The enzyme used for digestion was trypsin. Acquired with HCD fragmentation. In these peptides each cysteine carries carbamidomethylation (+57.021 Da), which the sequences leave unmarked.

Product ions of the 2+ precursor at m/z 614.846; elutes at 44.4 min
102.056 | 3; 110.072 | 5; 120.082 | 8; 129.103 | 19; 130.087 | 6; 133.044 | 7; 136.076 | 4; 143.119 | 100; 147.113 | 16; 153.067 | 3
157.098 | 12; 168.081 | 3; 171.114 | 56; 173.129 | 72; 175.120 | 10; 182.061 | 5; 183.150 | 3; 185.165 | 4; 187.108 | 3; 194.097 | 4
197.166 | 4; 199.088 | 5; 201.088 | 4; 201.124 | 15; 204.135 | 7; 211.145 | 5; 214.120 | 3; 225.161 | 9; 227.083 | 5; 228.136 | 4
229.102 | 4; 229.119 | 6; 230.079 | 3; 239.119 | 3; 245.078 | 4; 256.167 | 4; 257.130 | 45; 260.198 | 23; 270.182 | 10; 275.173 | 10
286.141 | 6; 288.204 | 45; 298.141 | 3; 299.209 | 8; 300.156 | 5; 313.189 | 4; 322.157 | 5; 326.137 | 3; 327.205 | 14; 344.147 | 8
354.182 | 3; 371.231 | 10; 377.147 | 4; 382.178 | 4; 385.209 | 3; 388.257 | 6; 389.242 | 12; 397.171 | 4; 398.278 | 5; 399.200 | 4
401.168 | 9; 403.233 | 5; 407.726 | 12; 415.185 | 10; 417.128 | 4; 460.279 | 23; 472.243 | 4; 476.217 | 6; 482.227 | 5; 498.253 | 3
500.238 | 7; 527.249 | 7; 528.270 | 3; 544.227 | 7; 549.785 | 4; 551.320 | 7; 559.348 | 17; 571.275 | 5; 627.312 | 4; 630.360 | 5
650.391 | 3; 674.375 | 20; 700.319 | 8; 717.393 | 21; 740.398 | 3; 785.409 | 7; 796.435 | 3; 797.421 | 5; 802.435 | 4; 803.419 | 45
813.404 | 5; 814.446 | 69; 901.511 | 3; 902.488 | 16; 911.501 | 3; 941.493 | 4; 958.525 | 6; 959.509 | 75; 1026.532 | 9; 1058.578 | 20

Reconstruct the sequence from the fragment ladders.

Converting the precursor at m/z 614.846 (2+) to neutral mass gives 1227.677 Da.

The y-ion series, read from the C-terminus, with a start of 19.018 (water plus a proton):
y1 147.113: +128.095 = K
y2 260.198: +113.085 = L/I
y3 389.242: +129.044 = E
y4 460.279: +71.037 = A
y5 559.348: +99.069 = V
y6 674.375: +115.027 = a gap consistent with D
y7 803.419: +129.044 = E
y8 902.488: +99.069 = V
y9 959.509: +57.021 = G
y10 1058.578: +99.069 = V
The whole peptide (MH+) lies 170.11 above the last y ion, matching a gap consistent with A + V, or G + L/I

With a proton (1.007) as the starting point, the b ladder from the N-terminus reads:
b2 171.114: +170.107 = a gap consistent with A + V, or G + L/I
b3 270.182: +99.068 = V
b4 327.205: +57.023 = G

These singly charged ions give only part of the sequence: [gap 170.107]VGVE[gap 115.027]VAELK. L is written for L/I.

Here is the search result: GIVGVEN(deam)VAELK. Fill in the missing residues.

170.107 Da is GI, whose residues add up to 170.106.
115.027 Da is N(deam), whose residues add up to 115.027.
The peptide's calculated mass is 1227.671 Da.

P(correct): 99%
Fragment matches:
a2	143.12
y9	959.51
b2	171.11
y7	803.42
y4	460.28
y2	260.20
y10	1058.58
y6	674.38
y1-H2O	129.10
y5	559.35
y1	147.11
y8	902.49
internal VE-CO	201.12
b4	327.21
internal VG	157.10
y3	389.24
y3-H2O	371.23
internal EN(deam)VA	415.19
b3	270.18
internal GVEN(deam)	401.17
internal VEN(deam)	344.15
a4	299.21
y7-H2O	785.41
y1-NH3	130.09
internal GVE	286.14
internal VE	229.12
internal VAE	300.16
internal EN(deam)	245.08
internal AE	201.09
y9-H2O	941.49
internal VGV	256.17
immonium E	102.06
internal VEN(deam)-H2O	326.14
internal VGVE	385.21